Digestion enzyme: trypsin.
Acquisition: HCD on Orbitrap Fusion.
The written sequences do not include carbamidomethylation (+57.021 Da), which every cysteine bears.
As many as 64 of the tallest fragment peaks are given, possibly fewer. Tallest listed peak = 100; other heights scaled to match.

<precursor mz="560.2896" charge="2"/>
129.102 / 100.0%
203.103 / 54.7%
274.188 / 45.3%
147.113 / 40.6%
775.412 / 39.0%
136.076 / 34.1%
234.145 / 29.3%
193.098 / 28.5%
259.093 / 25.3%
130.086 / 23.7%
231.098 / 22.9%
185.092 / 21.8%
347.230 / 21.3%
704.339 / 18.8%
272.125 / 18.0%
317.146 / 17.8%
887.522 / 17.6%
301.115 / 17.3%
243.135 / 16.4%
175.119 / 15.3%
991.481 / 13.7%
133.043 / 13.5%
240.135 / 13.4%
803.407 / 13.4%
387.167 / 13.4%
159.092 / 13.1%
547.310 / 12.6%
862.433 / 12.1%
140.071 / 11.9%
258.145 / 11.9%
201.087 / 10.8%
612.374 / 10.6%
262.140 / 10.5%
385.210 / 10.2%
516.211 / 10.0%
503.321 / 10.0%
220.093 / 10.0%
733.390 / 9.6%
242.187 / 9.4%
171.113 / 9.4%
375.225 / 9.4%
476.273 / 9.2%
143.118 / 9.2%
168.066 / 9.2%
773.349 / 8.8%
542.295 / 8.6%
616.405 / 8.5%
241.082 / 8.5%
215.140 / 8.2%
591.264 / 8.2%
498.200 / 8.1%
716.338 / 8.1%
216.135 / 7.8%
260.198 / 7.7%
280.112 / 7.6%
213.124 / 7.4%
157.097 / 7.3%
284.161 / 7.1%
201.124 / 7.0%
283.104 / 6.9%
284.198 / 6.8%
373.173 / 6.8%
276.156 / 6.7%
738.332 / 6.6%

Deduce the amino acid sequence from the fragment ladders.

The precursor m/z of 560.2896 at charge 2+ translates to a neutral mass of 1118.565 Da.

y ions, from the C-terminus, starting at water plus a proton (19.018):
y1 147.113: +128.095 = K
y2 234.145: +87.032 = S
y3 347.230: +113.085 = L/I
y4 476.273: +129.043 = E
y5 547.310: +71.037 = A
y6 733.390: +186.080 = W
y7 862.433: +129.043 = E
y8 991.481: +129.048 = E
From the last y ion to the whole peptide (MH+): 128.09 = K

b series, read from the N-terminus, starting from a proton (1.007):
b2 258.145: +257.138 = a gap that could be E + K, or R + T
b ion 773.349: +515.204 = a gap (residues unknown)
Last b -> MH+ - H2O (whole peptide): 328.21 = a gap (residues unknown)

The matching peptide is KEEWAELSK; 1118.561 Da is its calculated mass. These steps cannot tell L from I.

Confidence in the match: almost certain, 99%
Marked peaks:
129.102  y1-H2O
130.086  y1-NH3
147.113  y1
159.092  immonium W
216.135  y2-H2O
234.145  y2
240.135  b2-H2O
258.145  b2
347.230  y3
387.167  int(EWA)
476.273  y4
516.211  int(EEWA)
547.310  y5
733.390  y6
773.349  b6
862.433  y7
991.481  y8